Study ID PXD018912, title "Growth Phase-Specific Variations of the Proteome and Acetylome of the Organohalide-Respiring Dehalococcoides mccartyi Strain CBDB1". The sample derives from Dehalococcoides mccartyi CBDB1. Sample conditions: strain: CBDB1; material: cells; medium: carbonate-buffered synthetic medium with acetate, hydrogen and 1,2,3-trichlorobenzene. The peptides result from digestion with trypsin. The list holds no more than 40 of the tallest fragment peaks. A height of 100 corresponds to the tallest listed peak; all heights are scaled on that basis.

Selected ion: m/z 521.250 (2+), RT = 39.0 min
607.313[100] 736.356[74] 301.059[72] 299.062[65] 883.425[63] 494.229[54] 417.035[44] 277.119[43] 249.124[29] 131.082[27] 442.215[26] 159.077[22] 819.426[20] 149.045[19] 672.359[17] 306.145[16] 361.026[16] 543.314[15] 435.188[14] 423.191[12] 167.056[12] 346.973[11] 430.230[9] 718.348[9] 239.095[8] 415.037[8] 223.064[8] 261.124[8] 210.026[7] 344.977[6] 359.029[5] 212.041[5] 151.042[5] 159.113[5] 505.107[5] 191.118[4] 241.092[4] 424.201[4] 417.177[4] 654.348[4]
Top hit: SAFEIAM[Oxidation]EK
Chance of being right: 99%
Other candidates: none close
Modified residues: oxidation on M7; Monoisotopic mass: 1040.4848 Da; Explained intensity: 63%; Bond coverage: 5 of 8; Source protein: Conserved domain protein (cbdbA799, A0A916NUY1); Position in protein: 6-14; Organism: Dehalococcoides mccartyi; Precursor neutral mass: 1040.485 Da; Order not fixed by the main ion series: S1-A2, M7-K9
What each peak is: 423.191 (y3 +M[Oxidation]EK); 494.229 (y4 +A); 607.313 (y5 +I); 736.356 (y6 +E); 883.425 (y7 +F); 442.215 (y7 2+); 159.077 (b2 +SA); 306.145 (b3 +F); 435.188 (b4 +E); 430.230 (y4-CH4SO); 543.314 (y5-CH4SO); 672.359 (y6-CH4SO); 718.348 (y6-H2O); 819.426 (y7-CH4SO); 417.177 (b4-H2O); 131.082 (a2); 249.124 (internal FE-CO); 277.119 (internal FE)